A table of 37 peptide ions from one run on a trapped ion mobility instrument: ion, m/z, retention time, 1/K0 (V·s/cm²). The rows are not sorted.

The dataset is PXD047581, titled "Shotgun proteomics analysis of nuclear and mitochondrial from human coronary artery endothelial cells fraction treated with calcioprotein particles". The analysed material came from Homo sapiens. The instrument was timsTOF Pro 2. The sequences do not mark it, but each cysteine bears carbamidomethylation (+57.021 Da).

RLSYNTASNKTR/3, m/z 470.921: 7.6 min, 1/K0 0.819
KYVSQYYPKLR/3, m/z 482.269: 14.8 min, 1/K0 0.814
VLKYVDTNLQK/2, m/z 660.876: 16.5 min, 1/K0 0.974
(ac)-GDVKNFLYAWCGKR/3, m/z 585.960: 40.7 min, 1/K0 0.832
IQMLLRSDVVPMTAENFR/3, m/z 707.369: 41.5 min, 1/K0 0.883
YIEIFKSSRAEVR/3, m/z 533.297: 19.4 min, 1/K0 0.823
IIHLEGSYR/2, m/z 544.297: 14.8 min, 1/K0 0.870
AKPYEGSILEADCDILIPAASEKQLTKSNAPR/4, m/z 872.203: 36.2 min, 1/K0 1.053
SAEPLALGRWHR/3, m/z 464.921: 18.9 min, 1/K0 0.762
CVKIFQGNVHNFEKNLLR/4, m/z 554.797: 29.1 min, 1/K0 0.842
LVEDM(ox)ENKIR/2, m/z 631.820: 10.0 min, 1/K0 0.959
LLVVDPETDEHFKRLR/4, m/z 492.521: 25.0 min, 1/K0 0.769
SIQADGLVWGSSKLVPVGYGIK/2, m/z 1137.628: 44.0 min, 1/K0 1.365
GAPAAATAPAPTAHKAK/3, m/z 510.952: 8.0 min, 1/K0 0.802
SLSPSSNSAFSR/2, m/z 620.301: 14.7 min, 1/K0 0.921
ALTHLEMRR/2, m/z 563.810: 10.0 min, 1/K0 0.910
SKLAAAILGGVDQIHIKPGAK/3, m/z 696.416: 32.6 min, 1/K0 0.979
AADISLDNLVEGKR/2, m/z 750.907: 29.7 min, 1/K0 1.037
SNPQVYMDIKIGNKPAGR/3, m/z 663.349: 22.6 min, 1/K0 0.902
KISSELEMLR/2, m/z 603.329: 22.1 min, 1/K0 0.938
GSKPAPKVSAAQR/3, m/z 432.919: 7.4 min, 1/K0 0.800
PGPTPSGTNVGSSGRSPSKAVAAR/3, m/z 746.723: 10.1 min, 1/K0 0.954
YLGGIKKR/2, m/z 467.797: 7.7 min, 1/K0 0.855
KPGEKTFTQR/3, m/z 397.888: 7.4 min, 1/K0 0.736
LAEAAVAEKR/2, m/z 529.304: 8.8 min, 1/K0 0.906
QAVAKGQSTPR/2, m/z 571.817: 7.2 min, 1/K0 0.930
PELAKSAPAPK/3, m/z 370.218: 9.0 min, 1/K0 0.784
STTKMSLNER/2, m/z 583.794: 8.7 min, 1/K0 0.919
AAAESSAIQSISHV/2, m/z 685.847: 25.2 min, 1/K0 0.975
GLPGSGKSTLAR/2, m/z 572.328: 10.1 min, 1/K0 0.928
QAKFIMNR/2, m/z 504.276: 10.9 min, 1/K0 0.842
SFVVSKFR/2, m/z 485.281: 16.3 min, 1/K0 0.843
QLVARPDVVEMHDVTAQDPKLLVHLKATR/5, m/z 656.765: 32.4 min, 1/K0 0.931
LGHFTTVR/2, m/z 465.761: 10.9 min, 1/K0 0.824
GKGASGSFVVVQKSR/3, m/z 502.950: 9.7 min, 1/K0 0.823
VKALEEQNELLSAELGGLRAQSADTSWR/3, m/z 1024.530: 40.7 min, 1/K0 1.087
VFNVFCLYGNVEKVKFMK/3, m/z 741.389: 45.3 min, 1/K0 0.979